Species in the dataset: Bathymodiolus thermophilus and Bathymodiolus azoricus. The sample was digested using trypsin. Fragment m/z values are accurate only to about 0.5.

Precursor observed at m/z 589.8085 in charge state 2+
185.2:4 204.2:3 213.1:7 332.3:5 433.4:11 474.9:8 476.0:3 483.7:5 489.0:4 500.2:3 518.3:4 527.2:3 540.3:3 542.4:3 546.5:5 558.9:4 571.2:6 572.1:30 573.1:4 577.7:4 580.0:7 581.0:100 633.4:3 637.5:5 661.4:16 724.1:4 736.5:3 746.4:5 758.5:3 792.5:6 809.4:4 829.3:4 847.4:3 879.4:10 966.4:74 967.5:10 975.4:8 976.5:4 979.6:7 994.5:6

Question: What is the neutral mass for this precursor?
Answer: Mass (neutral) 1177.602 Da, computed as (m/z − 1.00728) × 2.

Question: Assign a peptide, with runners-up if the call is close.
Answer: VLSSMDLTQGK
Estimated probability: 99%

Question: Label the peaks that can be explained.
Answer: y(2) (204.2); y(3) (332.3); y(4) (433.4); y(5) (546.5); y(6) (661.4); y(7) (792.5); y(8) (879.4); y(9) (966.4); y(10)^2 (540.3); b(2) (213.1); b(5) (518.3); b(6) (633.4); b(7) (746.4); b(8) (847.4); b(9) (975.4); y(9)-H2O^2 (474.9); b(5)-H2O (500.2); a(2) (185.2); p-H2O^2 (581.0); y(9) iso1 (967.5); b(9) iso1 (976.5)

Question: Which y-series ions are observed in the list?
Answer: y2, y3, y4, y5, y6, y7, y8, y9 and y10.

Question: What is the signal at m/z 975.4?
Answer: m/z 975.4 represents b(9), namely the first 9 residues (VLSSMDLTQ), charge 1+.

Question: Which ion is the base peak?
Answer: At m/z 581.0: p-H2O^2, corresponding to the whole peptide after loss of water.